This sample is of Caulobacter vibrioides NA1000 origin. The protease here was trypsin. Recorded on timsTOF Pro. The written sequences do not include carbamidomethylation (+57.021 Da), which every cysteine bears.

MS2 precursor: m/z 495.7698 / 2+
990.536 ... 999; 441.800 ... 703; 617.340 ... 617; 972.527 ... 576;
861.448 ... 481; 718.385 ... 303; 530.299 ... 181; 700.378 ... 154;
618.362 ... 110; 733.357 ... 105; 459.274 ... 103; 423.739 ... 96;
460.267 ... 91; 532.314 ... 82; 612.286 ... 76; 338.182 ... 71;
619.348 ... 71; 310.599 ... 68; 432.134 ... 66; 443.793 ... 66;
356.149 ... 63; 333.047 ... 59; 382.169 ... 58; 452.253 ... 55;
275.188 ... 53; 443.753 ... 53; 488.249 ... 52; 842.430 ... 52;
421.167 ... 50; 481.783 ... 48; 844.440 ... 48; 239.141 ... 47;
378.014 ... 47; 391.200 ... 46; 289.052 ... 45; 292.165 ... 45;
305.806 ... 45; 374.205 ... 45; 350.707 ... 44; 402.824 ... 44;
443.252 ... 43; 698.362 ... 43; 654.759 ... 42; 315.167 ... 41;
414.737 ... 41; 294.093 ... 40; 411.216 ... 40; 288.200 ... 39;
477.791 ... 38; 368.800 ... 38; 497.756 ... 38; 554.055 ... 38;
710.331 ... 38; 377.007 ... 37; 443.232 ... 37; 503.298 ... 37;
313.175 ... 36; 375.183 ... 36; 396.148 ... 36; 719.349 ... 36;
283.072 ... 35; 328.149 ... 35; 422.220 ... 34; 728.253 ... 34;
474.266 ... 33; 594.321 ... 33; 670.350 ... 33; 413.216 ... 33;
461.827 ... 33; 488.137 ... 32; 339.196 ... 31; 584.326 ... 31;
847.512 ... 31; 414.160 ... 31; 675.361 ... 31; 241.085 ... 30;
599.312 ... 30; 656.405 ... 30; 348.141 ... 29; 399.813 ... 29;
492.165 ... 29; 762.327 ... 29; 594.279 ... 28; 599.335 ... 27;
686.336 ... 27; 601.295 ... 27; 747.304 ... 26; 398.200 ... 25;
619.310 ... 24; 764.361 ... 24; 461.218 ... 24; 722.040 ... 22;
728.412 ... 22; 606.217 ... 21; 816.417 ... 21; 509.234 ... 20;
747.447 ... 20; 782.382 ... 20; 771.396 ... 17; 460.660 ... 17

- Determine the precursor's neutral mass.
  Multiplying (m/z − 1.00728) by 2 gives a neutral mass of 989.525 Da.

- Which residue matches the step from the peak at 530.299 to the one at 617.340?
  Gap of 87.041 observed, consistent with residue mass 87.032 for serine (S).

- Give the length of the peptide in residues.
  Its length is 10 residues.

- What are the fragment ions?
  y2 288.200; b4 374.205; y8-H2O(2+) 414.737; y8(2+) 423.739; b5-H2O 443.232; y9-H2O(2+) 443.252; y9(2+) 452.253; y4 459.274; y5 530.299; y6-H2O 599.335; y6 617.340; y7-H2O 700.378; y7 718.385; b9 816.417; precursor 990.536

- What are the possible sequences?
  {"SGKTSAGNLR": 0.99}